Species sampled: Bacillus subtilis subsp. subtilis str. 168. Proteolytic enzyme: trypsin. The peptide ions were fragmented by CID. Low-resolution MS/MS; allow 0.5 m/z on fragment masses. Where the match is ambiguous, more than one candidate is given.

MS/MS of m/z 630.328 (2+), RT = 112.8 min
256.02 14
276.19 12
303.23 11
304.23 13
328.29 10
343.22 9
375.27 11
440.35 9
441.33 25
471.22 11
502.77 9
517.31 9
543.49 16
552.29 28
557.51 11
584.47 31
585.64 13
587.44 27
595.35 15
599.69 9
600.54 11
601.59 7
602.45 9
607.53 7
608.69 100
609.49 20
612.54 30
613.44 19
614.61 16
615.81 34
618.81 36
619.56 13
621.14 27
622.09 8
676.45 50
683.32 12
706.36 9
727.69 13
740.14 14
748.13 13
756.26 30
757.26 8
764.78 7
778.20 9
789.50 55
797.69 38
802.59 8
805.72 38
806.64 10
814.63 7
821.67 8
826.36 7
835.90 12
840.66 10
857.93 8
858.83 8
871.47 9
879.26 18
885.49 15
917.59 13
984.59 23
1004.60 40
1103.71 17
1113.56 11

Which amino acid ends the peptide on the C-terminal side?
Lysine [K].

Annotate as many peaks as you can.
276.19 → y2
375.27 → y3
676.45 → y6
789.50 → y7
917.59 → y8
1004.60 → y9
1103.71 → y10
343.22 → b3
471.22 → b4
584.47 → b5
814.63 → b7
885.49 → b8
984.59 → b9
1113.56 → b10
585.64 → b5 13C

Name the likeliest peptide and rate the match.
(+43.01)-IVSQIDDAVEK 85%; else something else 15%

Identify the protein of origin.
Succinate-semialdehyde dehydrogenase [NADP(+)] (gabD, P94428), residues 317 to 327.

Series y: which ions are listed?
y2, y3, y6, y7, y8, y9 and y10.

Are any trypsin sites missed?
No.